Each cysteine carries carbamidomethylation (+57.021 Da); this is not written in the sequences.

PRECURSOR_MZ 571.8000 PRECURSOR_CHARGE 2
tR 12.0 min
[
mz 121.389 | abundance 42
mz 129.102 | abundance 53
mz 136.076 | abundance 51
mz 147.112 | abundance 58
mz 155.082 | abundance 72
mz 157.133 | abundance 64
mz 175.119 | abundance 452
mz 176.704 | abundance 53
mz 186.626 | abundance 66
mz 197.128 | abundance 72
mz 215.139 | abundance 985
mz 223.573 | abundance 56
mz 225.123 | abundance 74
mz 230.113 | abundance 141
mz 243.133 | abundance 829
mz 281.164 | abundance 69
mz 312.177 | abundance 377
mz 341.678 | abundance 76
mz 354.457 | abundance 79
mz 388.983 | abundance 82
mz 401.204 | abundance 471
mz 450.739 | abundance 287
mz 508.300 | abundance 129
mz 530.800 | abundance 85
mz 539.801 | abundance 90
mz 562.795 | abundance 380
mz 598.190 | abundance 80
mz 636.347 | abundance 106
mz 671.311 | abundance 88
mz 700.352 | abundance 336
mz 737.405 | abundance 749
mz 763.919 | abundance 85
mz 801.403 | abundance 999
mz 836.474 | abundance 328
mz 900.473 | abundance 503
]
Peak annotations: 801.40 y6, 215.14 a2, 243.13 b2, 737.41 y6-CH4SO, 900.47 y7, 401.20 y6++, 175.12 y1, 562.80 precursor-H2O++, 312.18 y2, 700.35 y5, 836.47 y7-CH4SO, 450.74 y7++, 230.11 int. TQ, 508.30 y4-CH4SO, 539.80 precursor-CH4SO++, 225.12 b2-H2O
Peptide candidates:
1. ELVTQM(+15.99)IHR [0.98]
Modified residues: oxidation on M6
Chemical formula: C48H83N15O15S
Taxon: Homo sapiens
Residues the ladder does not order: E1-L2, Q5-I7

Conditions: Organism: Homo sapiens. Sample conditions: run type: fraction series; strain: HEK293; material: cells; fraction: 16. Digested with trypsin. Fragmentation | HCD.